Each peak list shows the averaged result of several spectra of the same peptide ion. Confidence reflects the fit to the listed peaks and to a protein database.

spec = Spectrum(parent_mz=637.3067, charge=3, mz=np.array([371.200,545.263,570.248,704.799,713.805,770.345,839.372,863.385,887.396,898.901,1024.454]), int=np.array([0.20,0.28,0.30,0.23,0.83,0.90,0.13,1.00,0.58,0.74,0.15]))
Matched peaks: 371.20: b3, 545.26: y4, 704.80: y11-H2O++, 713.81: y11++, 770.35: y12++, 863.39: y13++, 887.40: y7, 898.90: y14++, 1024.45: y8
Suggested sequence: IAWIEWSHPNMPWDK (firm)
Monoisotopic mass: 1908.8981 Da
Share of listed intensity explained: 92%
Cleavages seen: 7 of 14

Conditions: The sample originates from Zea mays. Note that fragmentation was by CID.